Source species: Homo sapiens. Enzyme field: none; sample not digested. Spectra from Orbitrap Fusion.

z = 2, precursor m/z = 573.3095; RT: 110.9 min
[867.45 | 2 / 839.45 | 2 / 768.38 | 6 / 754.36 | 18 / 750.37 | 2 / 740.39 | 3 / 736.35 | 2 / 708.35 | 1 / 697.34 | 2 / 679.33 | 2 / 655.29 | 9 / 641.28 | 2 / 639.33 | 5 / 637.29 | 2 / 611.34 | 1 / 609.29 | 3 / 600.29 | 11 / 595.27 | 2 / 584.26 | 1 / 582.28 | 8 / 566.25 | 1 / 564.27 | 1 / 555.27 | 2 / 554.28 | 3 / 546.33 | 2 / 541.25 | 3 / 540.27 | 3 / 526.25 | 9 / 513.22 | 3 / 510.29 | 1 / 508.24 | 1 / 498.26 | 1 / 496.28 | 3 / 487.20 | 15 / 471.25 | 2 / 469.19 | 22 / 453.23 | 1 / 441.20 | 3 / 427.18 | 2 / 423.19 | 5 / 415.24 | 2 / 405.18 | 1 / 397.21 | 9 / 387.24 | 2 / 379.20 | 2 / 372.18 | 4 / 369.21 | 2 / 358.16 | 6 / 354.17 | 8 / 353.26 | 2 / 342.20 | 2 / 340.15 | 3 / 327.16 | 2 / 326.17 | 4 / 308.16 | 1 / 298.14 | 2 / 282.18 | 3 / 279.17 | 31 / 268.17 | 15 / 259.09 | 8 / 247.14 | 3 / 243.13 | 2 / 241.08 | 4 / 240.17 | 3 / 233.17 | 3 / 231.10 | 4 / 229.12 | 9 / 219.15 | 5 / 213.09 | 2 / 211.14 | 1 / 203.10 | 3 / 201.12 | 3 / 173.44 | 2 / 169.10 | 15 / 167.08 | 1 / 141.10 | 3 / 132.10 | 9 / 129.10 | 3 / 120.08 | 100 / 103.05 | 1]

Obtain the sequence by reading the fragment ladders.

The precursor at m/z 573.3095 with charge 2+ has a neutral mass of 1144.604 Da.

The y series is read from the C-terminus and starts from water plus a proton (19.018):
y1 132.10: +113.08 = L/I
y2 279.17: +147.07 = F
y? 546.33: +267.16 = unidentified residues
How far from the last y ion to MH+? 599.28 = unidentified residues

Here is the b series, read from the N-terminus and starting from a proton (1.007):
b2 259.09: +258.08 = possibly E + E
b3 372.18: +113.09 = L/I
b4 487.20: +115.02 = D
b5 600.29: +113.09 = L/I
b6 697.34: +97.05 = P
b7 768.38: +71.04 = A
b8 867.45: +99.07 = V
Interval from the last b ion to the full peptide (MH+ less H2O): 260.15 = a gap (could be F + L/I, in either order)

Sequence with mass gaps: [258.08 Da]LDLPAVFL. L = Leu or Ile.

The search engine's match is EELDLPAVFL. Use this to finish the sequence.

The gap of 258.08 is EE, calculated 258.085.
Its calculated mass is 1144.602 Da, and the precursor gives 1144.604.

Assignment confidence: 99%
Labelled peaks: F immonium 120.08; y1 132.10; PA-CO internal 141.10; PA internal 169.10; LD-CO internal 201.12; LP internal 211.14; VF-CO internal 219.15; LD internal 229.12; a2 231.10; b2-H2O 241.08; EL internal 243.13; VF internal 247.14; b2 259.09; PAV internal 268.17; y2 279.17; LPA internal 282.18; DLP internal 326.17; ELD-H2O internal 340.15; LDL internal 342.20; b3-H2O 354.17; ELD internal 358.16; b3 372.18; DLPA internal 397.21; PAVF internal 415.24; b4-H2O 469.19; ELDL internal 471.25; b4 487.20; y5 546.33; b5-H2O 582.28; b5 600.29; b6-H2O 679.33; b6 697.34; a7 740.39; b7-H2O 750.37; b7 768.38; a8 839.45; b8 867.45